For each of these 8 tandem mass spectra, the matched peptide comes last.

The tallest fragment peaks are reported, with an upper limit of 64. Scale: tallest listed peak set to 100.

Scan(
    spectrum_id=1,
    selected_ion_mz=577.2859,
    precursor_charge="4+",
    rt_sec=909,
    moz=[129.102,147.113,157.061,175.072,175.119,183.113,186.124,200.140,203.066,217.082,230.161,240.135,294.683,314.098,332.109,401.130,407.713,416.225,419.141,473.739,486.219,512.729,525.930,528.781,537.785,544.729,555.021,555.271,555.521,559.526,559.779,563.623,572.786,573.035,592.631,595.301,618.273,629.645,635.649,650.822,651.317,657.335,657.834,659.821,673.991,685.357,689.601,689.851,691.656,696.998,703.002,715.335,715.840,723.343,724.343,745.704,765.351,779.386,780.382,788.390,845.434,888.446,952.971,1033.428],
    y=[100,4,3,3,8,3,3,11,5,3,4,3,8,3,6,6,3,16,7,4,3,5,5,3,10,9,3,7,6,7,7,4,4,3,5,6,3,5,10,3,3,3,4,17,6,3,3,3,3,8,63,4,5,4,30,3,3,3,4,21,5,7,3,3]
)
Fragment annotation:
m/z 175.072: internal SD-CO
m/z 175.119: y1
m/z 183.113: b2-NH3
m/z 200.140: b2
m/z 203.066: internal SD
m/z 217.082: internal ES
m/z 230.161: y3 2+
m/z 294.683: y4 2+
m/z 314.098: internal SDE-H2O
m/z 332.109: internal SDE
m/z 407.713: y6-NH3 2+
m/z 416.225: y6 2+
m/z 419.141: internal SDES
m/z 473.739: y7 2+
m/z 525.930: y12 3+
m/z 528.781: y8-H2O 2+
m/z 537.785: y8 2+
m/z 559.526: y18 4+
m/z 559.779: y18 4+ isotope
m/z 563.623: y13 3+
m/z 572.786: parent-H2O 4+
m/z 573.035: parent-NH3 4+
m/z 592.631: y14 3+
m/z 595.301: y9 2+
m/z 618.273: b6
m/z 635.649: y15 3+
m/z 650.822: y10-H2O 2+
m/z 659.821: y10 2+
m/z 673.991: y16 3+
m/z 703.002: y17 3+
m/z 715.335: y11-H2O 2+
m/z 715.840: y11-H2O 2+ isotope
m/z 724.343: y11 2+
m/z 745.704: y18 3+
m/z 779.386: y12-H2O 2+
m/z 788.390: y12 2+
m/z 888.446: y14 2+
m/z 952.971: y15 2+
Proposed sequence: AKSDESIKEEDKDQDEKRR
How sure: confident, 99%
Calculated monoisotopic mass: 2305.1146 Da
Explained intensity: 61%
Measured neutral mass: 2305.114 Da

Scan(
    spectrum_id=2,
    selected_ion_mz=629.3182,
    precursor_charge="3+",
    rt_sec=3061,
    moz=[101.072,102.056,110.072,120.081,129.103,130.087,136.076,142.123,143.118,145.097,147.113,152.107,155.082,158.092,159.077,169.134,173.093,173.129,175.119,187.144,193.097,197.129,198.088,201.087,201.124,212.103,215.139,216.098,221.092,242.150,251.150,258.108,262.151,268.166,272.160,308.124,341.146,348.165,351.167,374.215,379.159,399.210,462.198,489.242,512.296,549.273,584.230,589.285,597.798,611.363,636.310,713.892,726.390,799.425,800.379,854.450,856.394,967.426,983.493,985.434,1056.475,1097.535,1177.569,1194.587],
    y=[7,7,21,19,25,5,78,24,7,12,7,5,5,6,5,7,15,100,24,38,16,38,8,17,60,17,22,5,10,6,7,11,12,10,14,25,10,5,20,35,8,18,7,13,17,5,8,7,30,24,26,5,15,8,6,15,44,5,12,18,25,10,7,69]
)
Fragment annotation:
m/z 101.072: Q immonium
m/z 102.056: E immonium
m/z 110.072: H immonium
m/z 136.076: Y immonium
m/z 145.097: internal TA-CO
m/z 155.082: internal TA-H2O
m/z 158.092: y1-NH3
m/z 159.077: internal AS
m/z 173.093: internal TA
m/z 175.119: y1
m/z 187.144: a2
m/z 193.097: internal GY-CO
m/z 197.129: b2-H2O
m/z 198.088: internal ASG-H2O
m/z 212.103: internal PN
m/z 215.139: b2
m/z 216.098: internal ASG
m/z 221.092: internal GY
m/z 251.150: internal LH
m/z 258.108: internal EQ
m/z 262.151: y2
m/z 268.166: b3-H2O
m/z 308.124: internal SGY
m/z 341.146: internal PNE
m/z 379.159: internal ASGY
m/z 399.210: y3
m/z 512.296: y4
m/z 549.273: y9 2+
m/z 584.230: internal PNEQD
m/z 589.285: y10-NH3 2+
m/z 597.798: y10 2+
m/z 611.363: y5
m/z 726.390: y6
m/z 854.450: y7
m/z 983.493: y8
m/z 1097.535: y9
m/z 1177.569: y10-NH3
m/z 1194.587: y10
Proposed sequence: ITASGYVPNEQDVLHSR
How sure: confident, 99%
Calculated monoisotopic mass: 1884.9330 Da
Explained intensity: 56%
Measured neutral mass: 1884.933 Da

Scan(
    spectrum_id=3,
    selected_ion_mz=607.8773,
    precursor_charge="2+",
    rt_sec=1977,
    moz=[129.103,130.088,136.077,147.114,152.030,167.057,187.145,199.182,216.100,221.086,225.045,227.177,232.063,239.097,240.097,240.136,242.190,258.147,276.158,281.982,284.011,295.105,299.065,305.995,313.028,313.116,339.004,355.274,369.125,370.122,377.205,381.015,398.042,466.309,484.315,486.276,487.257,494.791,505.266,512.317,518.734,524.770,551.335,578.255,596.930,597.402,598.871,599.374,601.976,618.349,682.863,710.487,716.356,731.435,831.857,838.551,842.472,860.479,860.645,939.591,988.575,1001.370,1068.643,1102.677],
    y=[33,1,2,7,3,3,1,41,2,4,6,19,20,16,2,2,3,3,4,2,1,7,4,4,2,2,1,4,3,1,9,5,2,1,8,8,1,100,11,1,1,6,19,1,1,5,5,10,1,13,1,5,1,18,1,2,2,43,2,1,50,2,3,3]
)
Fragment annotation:
m/z 129.103: y1-H2O
m/z 130.088: y1-NH3
m/z 147.114: y1
m/z 199.182: a2
m/z 227.177: b2
m/z 242.190: internal IK
m/z 258.147: y2-H2O
m/z 276.158: y2
m/z 355.274: b3
m/z 377.205: y3
m/z 466.309: b4-H2O
m/z 484.315: b4
m/z 486.276: y8-NH3 2+
m/z 487.257: y4-H2O
m/z 494.791: y8 2+
m/z 505.266: y4
m/z 551.335: y9 2+
m/z 597.402: b5
m/z 598.871: parent-H2O 2+
m/z 618.349: y5
m/z 710.487: b6
m/z 731.435: y6
m/z 838.551: b7
m/z 842.472: y7-H2O
m/z 860.479: y7
m/z 939.591: b8
m/z 988.575: y8
m/z 1068.643: b9
Proposed sequence: IIKELIQTEK
How sure: confident, 99%
Calculated monoisotopic mass: 1213.7282 Da
Explained intensity: 77%
Measured neutral mass: 1213.740 Da

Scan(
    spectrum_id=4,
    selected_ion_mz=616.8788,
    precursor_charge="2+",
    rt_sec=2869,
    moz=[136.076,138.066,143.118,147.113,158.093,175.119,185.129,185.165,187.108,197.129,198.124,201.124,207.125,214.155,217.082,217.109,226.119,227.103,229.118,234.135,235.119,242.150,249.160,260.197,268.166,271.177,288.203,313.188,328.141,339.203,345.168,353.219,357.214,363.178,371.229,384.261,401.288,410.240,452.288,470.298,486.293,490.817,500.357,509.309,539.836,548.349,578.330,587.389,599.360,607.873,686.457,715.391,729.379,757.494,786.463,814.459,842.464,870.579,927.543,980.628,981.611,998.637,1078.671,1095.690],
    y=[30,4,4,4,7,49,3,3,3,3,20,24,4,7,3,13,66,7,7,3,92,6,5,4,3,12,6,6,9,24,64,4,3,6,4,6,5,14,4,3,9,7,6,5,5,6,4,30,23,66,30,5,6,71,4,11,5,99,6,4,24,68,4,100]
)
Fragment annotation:
m/z 158.093: y1-NH3
m/z 175.119: y1
m/z 185.129: internal LA
m/z 187.108: internal VS
m/z 198.124: internal PQ-CO
m/z 207.125: a2
m/z 214.155: internal QL-CO
m/z 217.109: b2-H2O
m/z 226.119: internal PQ
m/z 235.119: b2
m/z 242.150: internal QL
m/z 271.177: y2-NH3
m/z 288.203: y2
m/z 313.188: internal QLA
m/z 339.203: internal PQL
m/z 345.168: b3-H2O
m/z 357.214: internal AVSV
m/z 363.178: b3
m/z 371.229: internal LAVS
m/z 384.261: y3-NH3
m/z 401.288: y3
m/z 410.240: internal PQLA
m/z 490.817: y9-H2O 2+
m/z 500.357: y4
m/z 509.309: internal PQLAV
m/z 539.836: y10-NH3 2+
m/z 548.349: y10 2+
m/z 587.389: y5
m/z 607.873: parent-H2O 2+
m/z 686.457: y6
m/z 715.391: b7-H2O
m/z 757.494: y7
m/z 814.459: b8-H2O
m/z 870.579: y8
m/z 927.543: b9-H2O
m/z 980.628: y9-H2O
m/z 981.611: y9-NH3
m/z 998.637: y9
m/z 1078.671: y10-NH3
m/z 1095.690: y10
Proposed sequence: HPQLAVSVILR
How sure: confident, 99%
Calculated monoisotopic mass: 1231.7401 Da
Explained intensity: 85%
Measured neutral mass: 1231.743 Da

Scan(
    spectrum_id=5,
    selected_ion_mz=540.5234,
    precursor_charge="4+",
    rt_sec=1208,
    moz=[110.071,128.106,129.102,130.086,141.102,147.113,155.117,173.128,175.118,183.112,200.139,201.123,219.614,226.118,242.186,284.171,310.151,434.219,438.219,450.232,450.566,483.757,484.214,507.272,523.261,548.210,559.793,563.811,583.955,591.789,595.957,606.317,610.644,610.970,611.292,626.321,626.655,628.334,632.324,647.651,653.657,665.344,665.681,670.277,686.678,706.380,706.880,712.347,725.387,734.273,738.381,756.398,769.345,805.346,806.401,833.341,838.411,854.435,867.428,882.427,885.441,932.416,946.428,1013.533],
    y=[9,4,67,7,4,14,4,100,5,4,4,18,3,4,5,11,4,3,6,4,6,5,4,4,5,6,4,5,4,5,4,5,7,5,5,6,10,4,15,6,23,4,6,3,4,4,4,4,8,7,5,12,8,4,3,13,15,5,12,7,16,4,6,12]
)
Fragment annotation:
m/z 110.071: H immonium
m/z 129.102: y1-H2O
m/z 130.086: y1-NH3
m/z 147.113: y1
m/z 173.128: a2
m/z 183.112: b2-H2O
m/z 201.123: b2
m/z 242.186: internal IK
m/z 284.171: y2
m/z 434.219: y7-H2O 2+
m/z 507.272: y8 2+
m/z 523.261: y4-H2O
m/z 548.210: internal EM(+15.99)RD
m/z 563.811: y9 2+
m/z 610.644: y15 3+
m/z 653.657: y16 3+
m/z 686.678: y17 3+
m/z 706.380: y12 2+
m/z 706.880: y12 2+ isotope
m/z 738.381: y6-H2O
m/z 756.398: y6
m/z 805.346: b7
m/z 867.428: y7-H2O
m/z 885.441: y7
m/z 1013.533: y8
Proposed sequence: TVEM(+15.99)RDGEVIKESKQEHK
How sure: confident, 99%
Calculated monoisotopic mass: 2158.0688 Da
Explained intensity: 62%
Measured neutral mass: 2158.064 Da

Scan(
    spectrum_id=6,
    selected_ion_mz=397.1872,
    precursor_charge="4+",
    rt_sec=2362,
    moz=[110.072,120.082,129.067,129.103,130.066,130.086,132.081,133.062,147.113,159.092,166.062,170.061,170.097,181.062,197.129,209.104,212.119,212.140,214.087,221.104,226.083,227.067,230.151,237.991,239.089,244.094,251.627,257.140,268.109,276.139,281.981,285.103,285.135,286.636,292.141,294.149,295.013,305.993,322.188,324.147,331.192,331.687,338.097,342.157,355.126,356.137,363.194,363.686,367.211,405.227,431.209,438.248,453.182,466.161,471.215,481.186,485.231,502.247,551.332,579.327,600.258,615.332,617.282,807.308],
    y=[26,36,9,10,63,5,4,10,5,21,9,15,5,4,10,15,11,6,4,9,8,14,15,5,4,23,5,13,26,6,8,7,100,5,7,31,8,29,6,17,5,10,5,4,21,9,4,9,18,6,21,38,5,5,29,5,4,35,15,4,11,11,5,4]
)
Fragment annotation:
m/z 110.072: H immonium
m/z 120.082: F immonium
m/z 129.103: y1-H2O
m/z 130.086: y1-NH3
m/z 147.113: y1
m/z 159.092: W immonium
m/z 209.104: internal AH
m/z 230.151: y2-CH4SO
m/z 244.094: internal QD
m/z 251.627: y4 2+
m/z 257.140: a2
m/z 276.139: y2-H2O
m/z 285.103: internal HM(+15.99)
m/z 285.135: b2
m/z 294.149: y2
m/z 322.188: internal IAH
m/z 324.147: internal HW
m/z 363.686: y6-NH3 2+
m/z 367.211: y3-CH4SO
m/z 431.209: y3
m/z 438.248: y4-CH4SO
m/z 471.215: b3
m/z 485.231: y8-NH3 2+
m/z 502.247: y4
m/z 551.332: y5-CH4SO
m/z 600.258: b4
m/z 615.332: y5
Proposed sequence: FHWEQDQIAHM(+15.99)K
How sure: confident, 99%
Calculated monoisotopic mass: 1584.7143 Da
Explained intensity: 59%
Measured neutral mass: 1584.720 Da

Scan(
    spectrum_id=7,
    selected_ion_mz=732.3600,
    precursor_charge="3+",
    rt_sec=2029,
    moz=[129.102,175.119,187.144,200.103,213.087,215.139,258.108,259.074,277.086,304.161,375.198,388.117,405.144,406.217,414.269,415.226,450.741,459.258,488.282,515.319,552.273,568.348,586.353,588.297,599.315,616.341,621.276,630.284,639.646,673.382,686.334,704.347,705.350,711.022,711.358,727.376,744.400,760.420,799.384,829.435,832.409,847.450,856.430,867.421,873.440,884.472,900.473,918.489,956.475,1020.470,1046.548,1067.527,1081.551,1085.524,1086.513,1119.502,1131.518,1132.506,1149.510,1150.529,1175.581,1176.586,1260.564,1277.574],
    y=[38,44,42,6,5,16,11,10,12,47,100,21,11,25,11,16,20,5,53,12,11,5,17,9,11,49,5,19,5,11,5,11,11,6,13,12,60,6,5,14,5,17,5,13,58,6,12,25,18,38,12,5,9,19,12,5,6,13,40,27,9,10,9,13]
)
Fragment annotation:
m/z 175.119: y1
m/z 187.144: a2
m/z 200.103: internal AQ
m/z 215.139: b2
m/z 258.108: internal QE
m/z 259.074: internal EM(+15.99)-H2O
m/z 277.086: internal EM(+15.99)
m/z 304.161: y2
m/z 375.198: y3
m/z 405.144: internal QEM(+15.99)
m/z 414.269: b4
m/z 415.226: b9-H2O 2+
m/z 450.741: b10-H2O 2+
m/z 488.282: y4
m/z 515.319: b5
m/z 568.348: b6-H2O
m/z 586.353: b6
m/z 588.297: b12 2+
m/z 599.315: y5-NH3
m/z 616.341: y5
m/z 630.284: y10-H2O 2+
m/z 673.382: b7
m/z 711.022: parent-CH4SO 3+
m/z 711.358: parent-CH4SO 3+ isotope
m/z 727.376: y6-NH3
m/z 744.400: y6
m/z 760.420: b8
m/z 829.435: b9-H2O
m/z 847.450: b9
m/z 873.440: y7
m/z 900.473: b10-H2O
m/z 918.489: b10
m/z 956.475: y8-CH4SO
m/z 1020.470: y8
m/z 1046.548: b11
m/z 1085.524: y9-CH4SO
m/z 1131.518: y9-H2O
m/z 1149.510: y9
m/z 1175.581: b12
m/z 1176.586: b12 isotope
m/z 1260.564: y10-NH3
m/z 1277.574: y10
Proposed sequence: TLKATASSSAQEM(+15.99)EQQLAER
How sure: confident, 99%
Calculated monoisotopic mass: 2194.0536 Da
Explained intensity: 79%
Measured neutral mass: 2194.058 Da

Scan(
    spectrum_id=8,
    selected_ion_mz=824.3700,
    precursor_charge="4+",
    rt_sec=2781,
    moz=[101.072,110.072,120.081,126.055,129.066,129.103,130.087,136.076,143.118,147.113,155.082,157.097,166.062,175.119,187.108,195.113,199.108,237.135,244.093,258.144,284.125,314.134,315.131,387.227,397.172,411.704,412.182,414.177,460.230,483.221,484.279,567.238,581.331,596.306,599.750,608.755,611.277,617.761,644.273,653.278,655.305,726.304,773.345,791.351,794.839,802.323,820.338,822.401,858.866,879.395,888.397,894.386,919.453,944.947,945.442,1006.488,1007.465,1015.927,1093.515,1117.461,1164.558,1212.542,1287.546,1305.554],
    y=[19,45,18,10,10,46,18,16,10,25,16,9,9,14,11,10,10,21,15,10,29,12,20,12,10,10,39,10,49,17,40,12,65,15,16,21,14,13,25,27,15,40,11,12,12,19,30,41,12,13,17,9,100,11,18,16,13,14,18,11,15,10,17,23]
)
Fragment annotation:
m/z 101.072: Q immonium
m/z 110.072: H immonium
m/z 120.081: F immonium
m/z 129.103: y1-H2O
m/z 130.087: y1-NH3
m/z 147.113: y1
m/z 155.082: internal GP
m/z 195.113: internal PP
m/z 199.108: internal PT
m/z 244.093: internal QD
m/z 258.144: y2-NH3
m/z 284.125: internal PGE
m/z 314.134: internal DPT
m/z 315.131: internal GEQ
m/z 411.704: y7 2+
m/z 412.182: internal PGEQ
m/z 414.177: b3
m/z 460.230: y8 2+
m/z 483.221: internal PGEQA
m/z 567.238: b10 2+
m/z 596.306: y5
m/z 608.755: b11-H2O 2+
m/z 611.277: internal PGEQAQ
m/z 617.761: b11 2+
m/z 644.273: b12-H2O 2+
m/z 653.278: b12 2+
m/z 794.839: b15 2+
m/z 802.323: b7-H2O
m/z 820.338: b7
m/z 822.401: y7
m/z 858.866: b16 2+
m/z 894.386: b17 2+
m/z 919.453: y8
m/z 1006.488: y9
m/z 1015.927: b19 2+
m/z 1093.515: y10
m/z 1164.558: y11
m/z 1287.546: b12-H2O
m/z 1305.554: b12
Proposed sequence: EFHHGPDPTDTAPGEQAQDVASSPPESSFQK selected as M+1
How sure: fairly confident, 90%
Calculated monoisotopic mass: 3292.4545 Da
Explained intensity: 67%
Measured neutral mass: 3293.451 Da (M+1 peak)

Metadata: Sample source (organism): Homo sapiens. The peptides result from digestion with trypsin. Spectra were acquired by HCD fragmentation.